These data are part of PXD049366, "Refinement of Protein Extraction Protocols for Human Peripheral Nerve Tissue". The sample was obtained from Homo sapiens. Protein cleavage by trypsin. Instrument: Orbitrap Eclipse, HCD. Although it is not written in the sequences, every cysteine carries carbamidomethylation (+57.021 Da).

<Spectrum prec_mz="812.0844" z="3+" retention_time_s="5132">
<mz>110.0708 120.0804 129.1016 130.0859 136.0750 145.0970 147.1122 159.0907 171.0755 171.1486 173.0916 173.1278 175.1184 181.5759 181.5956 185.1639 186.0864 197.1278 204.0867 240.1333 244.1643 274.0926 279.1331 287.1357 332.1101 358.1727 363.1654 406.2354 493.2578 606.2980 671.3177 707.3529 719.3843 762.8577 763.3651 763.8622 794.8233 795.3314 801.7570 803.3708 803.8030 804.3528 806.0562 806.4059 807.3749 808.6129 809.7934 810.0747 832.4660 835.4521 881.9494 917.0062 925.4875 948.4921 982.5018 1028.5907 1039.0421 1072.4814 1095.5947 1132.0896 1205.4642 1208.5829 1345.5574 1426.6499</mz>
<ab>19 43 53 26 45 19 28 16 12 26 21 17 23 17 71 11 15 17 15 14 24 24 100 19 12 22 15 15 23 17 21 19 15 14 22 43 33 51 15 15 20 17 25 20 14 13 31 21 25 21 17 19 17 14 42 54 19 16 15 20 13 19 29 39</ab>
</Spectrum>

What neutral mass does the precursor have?
In daltons, 2433.231, from (m/z − 1.00728) × 3.

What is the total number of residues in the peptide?
Its length is 22 residues.

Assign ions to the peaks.
175.12 -> y1, 606.30 -> y5, 719.38 -> y6, 832.47 -> y7, 1028.59 -> y9, 881.95 -> y15^2+, 925.49 -> y16^2+, 982.50 -> y17^2+, 1039.04 -> y18^2+, 173.09 -> b2, 287.14 -> b3, 358.17 -> b4, 145.10 -> a2, 806.41 -> p-17^3+, 363.17 -> int(TNF), 120.08 -> Imm-F

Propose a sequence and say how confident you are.
TANALNSTNFDEKPVIIASCLR
Confidence: 99%

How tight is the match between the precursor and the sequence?
Calculated m/z 812.0847 implies an error of -0.3 ppm.

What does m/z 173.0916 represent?
That's b2 at m/z 173.0916, in other words the first 2 residues (TA), charge 1+.

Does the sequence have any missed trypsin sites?
Zero missed sites.

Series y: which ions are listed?
y1, y5, y6, y7, y9, y15, y16, y17 and y18.